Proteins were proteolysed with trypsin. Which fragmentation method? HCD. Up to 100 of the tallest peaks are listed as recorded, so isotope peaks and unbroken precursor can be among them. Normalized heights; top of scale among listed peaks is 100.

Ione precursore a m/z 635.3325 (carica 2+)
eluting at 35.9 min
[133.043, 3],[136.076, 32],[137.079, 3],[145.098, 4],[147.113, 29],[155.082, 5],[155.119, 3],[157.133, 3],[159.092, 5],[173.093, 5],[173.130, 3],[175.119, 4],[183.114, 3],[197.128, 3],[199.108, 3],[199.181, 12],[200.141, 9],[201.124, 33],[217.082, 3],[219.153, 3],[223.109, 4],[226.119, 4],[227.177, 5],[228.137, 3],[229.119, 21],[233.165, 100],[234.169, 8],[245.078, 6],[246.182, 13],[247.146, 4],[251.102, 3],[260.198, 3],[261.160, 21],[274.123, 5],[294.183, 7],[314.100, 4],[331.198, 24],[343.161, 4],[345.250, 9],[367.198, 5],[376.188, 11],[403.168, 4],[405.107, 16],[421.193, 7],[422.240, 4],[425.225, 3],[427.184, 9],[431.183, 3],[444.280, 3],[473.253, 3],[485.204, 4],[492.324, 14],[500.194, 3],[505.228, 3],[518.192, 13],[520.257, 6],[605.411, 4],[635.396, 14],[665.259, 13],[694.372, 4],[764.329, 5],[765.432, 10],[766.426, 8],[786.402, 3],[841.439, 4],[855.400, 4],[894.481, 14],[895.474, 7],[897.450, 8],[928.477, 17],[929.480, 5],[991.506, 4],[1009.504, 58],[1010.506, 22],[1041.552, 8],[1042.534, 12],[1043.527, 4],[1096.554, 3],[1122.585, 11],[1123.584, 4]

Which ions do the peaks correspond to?
147.113 is y1 +K; 246.182 is y2 +V; 345.250 is y3 +V; 492.324 is y4 +F; 605.411 is y5 +I; 765.432 is y6 +C[Carbamidomethyl]; 894.481 is y7 +E; 1009.504 is y8 +D; 1122.585 is y9 +L; 261.160 is b2 +FL; 376.188 is b3 +D; 505.228 is b4 +E; 665.259 is b5 +C[Carbamidomethyl]; 991.506 is y8-H2O; 233.165 is a2; 201.124 is int(LD-CO); 217.082 is int(DE-CO); 229.119 is int(LD); 245.078 is int(DE); 247.146 is int(FV); 274.123 is int(C[Carbamidomethyl]I); 403.168 is int(EC[Carbamidomethyl]I); 405.107 is int(DEC[Carbamidomethyl]); 421.193 is int(C[Carbamidomethyl]IF); 518.192 is int(LDEC[Carbamidomethyl]); 520.257 is int(C[Carbamidomethyl]IFV); 133.043 is Imm-C(cam); 234.169 is a2 isotope; 1010.506 is y8 isotope; 1123.584 is y9 isotope

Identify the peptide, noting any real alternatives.
#1 FLDEC[Carbamidomethyl]IFVVK (high, 99%)

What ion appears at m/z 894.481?
The ion y7 gives the peak at m/z 894.481; it corresponds to the last 7 residues (ECIFVVK), charge 1+.

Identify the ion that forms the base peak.
m/z 233.165 is due to a2, that is, the first 2 residues (FL), charge 1+, minus CO.

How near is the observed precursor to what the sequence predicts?
The calculated m/z is 635.3310, so the error is +2.3 ppm.

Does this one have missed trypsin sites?
No site was missed.